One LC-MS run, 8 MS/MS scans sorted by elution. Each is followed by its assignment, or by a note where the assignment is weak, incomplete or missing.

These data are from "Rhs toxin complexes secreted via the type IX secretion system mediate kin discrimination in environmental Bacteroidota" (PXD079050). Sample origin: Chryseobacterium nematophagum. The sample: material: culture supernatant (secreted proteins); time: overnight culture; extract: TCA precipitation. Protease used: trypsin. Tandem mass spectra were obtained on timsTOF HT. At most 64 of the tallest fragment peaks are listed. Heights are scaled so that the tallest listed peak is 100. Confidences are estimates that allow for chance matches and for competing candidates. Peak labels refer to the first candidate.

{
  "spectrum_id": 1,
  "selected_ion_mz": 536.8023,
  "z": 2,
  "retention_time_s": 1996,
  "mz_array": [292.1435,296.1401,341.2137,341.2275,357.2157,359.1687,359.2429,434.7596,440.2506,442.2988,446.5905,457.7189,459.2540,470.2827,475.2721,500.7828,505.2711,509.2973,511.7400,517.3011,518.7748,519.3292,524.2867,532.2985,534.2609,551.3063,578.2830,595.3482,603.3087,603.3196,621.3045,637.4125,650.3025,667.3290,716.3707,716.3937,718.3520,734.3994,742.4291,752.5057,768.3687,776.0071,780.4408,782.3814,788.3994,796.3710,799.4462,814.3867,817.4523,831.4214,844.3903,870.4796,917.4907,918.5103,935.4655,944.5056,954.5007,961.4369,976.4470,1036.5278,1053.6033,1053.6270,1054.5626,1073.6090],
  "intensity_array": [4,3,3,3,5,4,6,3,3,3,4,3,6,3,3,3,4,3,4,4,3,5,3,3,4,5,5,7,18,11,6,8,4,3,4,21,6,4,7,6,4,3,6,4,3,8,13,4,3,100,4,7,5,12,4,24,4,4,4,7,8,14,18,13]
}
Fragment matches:
341.2275  y3-H2O
357.2157  b3
359.2429  y3
603.3087  y5
716.3937  y6
814.3867  y7-NH3
831.4214  y7
944.5056  y8
Matches:
#1 KIDLEDIAR: 0.75

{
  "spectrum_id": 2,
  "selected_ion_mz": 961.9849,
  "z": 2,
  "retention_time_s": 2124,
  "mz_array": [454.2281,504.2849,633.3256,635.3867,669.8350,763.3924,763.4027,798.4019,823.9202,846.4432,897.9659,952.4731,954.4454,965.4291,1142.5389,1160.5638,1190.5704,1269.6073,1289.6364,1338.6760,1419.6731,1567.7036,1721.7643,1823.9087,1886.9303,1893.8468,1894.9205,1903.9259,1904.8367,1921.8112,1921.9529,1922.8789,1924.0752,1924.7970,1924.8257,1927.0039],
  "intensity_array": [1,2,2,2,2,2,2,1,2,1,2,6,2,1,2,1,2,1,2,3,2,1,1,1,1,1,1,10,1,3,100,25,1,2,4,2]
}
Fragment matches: nothing assigned
Matches: no confident match

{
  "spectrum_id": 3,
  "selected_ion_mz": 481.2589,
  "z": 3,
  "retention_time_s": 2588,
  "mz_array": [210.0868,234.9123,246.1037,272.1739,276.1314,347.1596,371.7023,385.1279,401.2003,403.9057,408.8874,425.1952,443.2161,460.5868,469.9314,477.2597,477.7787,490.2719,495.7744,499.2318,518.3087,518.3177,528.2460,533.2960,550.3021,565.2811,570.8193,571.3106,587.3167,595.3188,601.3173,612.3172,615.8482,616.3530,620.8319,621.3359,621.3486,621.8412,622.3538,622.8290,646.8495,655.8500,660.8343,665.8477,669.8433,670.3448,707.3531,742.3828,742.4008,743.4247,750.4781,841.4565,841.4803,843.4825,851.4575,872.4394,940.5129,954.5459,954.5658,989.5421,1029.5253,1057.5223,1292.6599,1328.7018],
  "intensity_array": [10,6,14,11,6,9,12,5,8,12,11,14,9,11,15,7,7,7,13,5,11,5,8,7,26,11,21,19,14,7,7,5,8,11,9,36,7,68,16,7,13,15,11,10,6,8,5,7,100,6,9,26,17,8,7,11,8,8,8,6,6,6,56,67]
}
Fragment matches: nothing assigned
Matches: no confident match
A peptide near this m/z would explain some peaks: LSTGELVSHFVPR, charge 3, m/z 481.26; its peaks: y2 272.1739, y4 518.3087, b6 601.3173, y6 742.4008, y8 954.5459, y12 1328.7018

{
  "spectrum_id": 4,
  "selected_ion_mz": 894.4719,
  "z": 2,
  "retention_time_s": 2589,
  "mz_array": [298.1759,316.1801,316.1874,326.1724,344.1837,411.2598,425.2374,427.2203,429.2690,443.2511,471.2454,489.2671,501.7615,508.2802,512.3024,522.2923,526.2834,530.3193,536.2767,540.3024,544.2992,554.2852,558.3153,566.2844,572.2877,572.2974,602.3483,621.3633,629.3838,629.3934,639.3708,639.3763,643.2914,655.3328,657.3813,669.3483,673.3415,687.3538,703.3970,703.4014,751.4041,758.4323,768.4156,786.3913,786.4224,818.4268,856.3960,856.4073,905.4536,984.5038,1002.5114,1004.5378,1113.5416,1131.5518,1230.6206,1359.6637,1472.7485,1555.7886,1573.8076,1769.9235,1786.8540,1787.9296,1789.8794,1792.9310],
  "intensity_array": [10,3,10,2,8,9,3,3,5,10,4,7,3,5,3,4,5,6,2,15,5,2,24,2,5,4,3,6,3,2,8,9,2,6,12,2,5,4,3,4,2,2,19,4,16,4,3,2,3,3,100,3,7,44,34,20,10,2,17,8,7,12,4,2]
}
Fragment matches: nothing assigned
Matches: none found

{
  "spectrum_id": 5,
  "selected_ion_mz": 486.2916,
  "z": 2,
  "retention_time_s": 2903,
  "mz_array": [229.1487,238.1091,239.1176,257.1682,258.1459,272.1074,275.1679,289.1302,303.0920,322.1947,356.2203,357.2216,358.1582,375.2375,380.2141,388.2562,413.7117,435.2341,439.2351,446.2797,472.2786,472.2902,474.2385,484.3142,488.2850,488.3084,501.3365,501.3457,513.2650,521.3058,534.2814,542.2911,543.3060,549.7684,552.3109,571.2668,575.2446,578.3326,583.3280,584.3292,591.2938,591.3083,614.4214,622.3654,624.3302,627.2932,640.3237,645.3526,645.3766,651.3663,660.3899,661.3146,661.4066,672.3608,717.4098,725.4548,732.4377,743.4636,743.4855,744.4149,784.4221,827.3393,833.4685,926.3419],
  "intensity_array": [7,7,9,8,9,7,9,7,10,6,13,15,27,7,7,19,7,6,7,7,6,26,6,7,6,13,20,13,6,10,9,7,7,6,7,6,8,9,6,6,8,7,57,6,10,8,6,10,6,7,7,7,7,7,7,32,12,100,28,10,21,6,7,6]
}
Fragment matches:
356.2203  b3
388.2562  y3
484.3142  y4-NH3
501.3365  y4
584.3292  b5
Matches:
#1 EILDIQLK: 0.25

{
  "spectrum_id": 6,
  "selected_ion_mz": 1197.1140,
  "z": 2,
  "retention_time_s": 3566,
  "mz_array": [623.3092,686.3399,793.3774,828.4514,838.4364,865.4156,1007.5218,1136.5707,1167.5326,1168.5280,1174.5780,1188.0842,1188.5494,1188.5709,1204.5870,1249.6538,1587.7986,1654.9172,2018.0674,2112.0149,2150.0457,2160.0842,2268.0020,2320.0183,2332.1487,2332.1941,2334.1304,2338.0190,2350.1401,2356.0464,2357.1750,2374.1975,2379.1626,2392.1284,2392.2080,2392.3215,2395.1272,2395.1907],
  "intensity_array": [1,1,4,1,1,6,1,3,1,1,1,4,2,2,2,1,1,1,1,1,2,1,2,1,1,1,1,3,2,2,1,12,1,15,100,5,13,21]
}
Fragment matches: nothing assigned
Matches: no confident match

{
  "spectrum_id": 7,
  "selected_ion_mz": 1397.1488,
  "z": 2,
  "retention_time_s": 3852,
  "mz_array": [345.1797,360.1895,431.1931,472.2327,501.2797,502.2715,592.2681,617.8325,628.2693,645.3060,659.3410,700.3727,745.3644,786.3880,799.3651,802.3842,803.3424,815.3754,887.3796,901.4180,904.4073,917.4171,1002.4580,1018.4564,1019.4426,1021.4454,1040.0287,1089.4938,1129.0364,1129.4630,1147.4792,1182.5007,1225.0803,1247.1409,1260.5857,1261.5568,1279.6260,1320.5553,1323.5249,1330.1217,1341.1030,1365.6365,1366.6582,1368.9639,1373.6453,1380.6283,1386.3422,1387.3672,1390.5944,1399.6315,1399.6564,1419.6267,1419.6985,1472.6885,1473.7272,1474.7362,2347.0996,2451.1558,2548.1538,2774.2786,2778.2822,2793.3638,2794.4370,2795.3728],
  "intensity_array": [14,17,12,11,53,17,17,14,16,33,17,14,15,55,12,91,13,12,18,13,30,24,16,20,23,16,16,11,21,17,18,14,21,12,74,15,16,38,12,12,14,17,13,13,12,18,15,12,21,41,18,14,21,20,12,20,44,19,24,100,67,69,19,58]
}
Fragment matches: nothing assigned
Matches: no peptide assigned
A peptide near this m/z would explain some peaks: NMVTGAAQMDGAILVC[Carbamidomethyl]AATDGPM[Oxidation]PQTR, charge 2, m/z 1396.65; its peaks: y4 501.2797, b7 645.3060, y6 745.3644, y7 802.3842, b9 904.4073, y8 917.4171, y9 1018.4564, y10 1089.4938, b12 1147.4792, y13 1419.6267

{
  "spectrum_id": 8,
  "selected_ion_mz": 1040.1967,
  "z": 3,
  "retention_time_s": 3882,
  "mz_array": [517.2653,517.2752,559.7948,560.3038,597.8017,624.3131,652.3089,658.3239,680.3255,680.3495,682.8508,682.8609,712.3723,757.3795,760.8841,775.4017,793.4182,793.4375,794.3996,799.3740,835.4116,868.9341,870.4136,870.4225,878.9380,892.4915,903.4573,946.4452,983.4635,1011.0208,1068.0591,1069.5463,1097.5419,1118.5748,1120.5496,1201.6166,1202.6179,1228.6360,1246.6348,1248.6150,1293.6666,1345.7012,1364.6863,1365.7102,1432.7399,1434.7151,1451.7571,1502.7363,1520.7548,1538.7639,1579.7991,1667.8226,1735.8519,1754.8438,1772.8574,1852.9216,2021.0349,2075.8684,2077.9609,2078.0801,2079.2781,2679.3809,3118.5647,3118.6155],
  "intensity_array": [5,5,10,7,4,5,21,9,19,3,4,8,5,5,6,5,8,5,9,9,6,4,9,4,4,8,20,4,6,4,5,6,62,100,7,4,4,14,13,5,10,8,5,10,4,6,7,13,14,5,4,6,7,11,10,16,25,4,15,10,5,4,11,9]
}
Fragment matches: nothing assigned
Matches: no reliable match
A peptide near this m/z would explain some peaks: AGFYGGVFANIPVASSFSVQPEVLYNGAGAK, charge 3, m/z 1039.87; its peaks: y6 517.2752, b7 652.3089, y8 793.4182, b8 799.3740, b9 870.4136, y9 892.4915, b11 1097.5419, y12 1246.6348, b13 1293.6666, y14 1432.7399, b16 1538.7639, b18 1772.8574, y20 2021.0349, y27 2679.3809